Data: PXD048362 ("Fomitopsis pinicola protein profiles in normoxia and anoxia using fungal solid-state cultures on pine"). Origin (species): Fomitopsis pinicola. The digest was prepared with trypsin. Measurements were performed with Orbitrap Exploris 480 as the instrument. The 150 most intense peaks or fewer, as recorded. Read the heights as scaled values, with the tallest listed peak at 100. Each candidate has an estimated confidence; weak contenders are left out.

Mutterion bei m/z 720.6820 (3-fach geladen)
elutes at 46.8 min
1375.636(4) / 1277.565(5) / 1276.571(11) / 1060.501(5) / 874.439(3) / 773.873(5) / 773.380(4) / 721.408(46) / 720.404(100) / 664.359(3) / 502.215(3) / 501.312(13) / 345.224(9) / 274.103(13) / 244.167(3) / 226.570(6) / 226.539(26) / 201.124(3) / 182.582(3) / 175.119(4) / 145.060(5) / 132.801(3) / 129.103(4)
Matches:
  SGEVEIGIVSEGEEEDPKTR (99%)
Modified residues: none | Formula: C89H146N24O38 | Bonds covered: 10 of 19 | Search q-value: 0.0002 | Neutral mass: 2159.024 Da | Order not fixed by the main ion series: S1-G2, V4-E5, G7-I8, S10-E11, G12-E13, E14-D16, P17-T19
Ions assigned: y_1 at 175.119, y_4 at 501.312, y_7 at 874.439, y_9 at 1060.501, y_11 at 1276.571, y_12 at 1375.636, y_14++ at 773.380, b_2 at 145.060, b_3 at 274.103, b_5 at 502.215, y_11 iso1 at 1277.565